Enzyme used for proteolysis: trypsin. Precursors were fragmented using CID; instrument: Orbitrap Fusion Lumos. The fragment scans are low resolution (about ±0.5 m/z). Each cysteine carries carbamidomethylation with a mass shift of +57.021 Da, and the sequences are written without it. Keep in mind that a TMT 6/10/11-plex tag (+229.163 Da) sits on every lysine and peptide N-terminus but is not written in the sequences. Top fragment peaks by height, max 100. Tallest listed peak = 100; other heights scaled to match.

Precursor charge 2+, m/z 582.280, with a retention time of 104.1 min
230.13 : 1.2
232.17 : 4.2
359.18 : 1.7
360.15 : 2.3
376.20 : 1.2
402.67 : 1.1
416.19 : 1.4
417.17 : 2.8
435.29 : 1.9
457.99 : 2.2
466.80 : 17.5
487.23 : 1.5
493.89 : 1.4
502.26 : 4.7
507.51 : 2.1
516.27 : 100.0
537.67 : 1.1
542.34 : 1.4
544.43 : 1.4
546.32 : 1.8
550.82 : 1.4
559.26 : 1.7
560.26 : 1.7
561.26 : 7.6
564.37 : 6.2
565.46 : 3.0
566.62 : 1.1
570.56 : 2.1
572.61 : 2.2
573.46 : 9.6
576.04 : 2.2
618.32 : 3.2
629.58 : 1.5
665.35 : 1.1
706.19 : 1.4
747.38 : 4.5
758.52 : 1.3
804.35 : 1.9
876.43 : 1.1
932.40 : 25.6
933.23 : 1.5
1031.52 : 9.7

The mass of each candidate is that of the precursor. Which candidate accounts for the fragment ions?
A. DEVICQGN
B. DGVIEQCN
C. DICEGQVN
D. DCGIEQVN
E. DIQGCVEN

C = DICEGQVN. The number of matched b and y ions is 2 for A, 2 for B, 11 for C, 5 for D and 3 for E.

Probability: 99%
Ions assigned:
- 232.17: y2
- 360.15: y3
- 417.17: y4
- 618.32: b3
- 747.38: b4
- 804.35: b5
- 932.40: b6
- 1031.52: b7
- 573.46: prec-H2O++
- 933.23: b6 M+1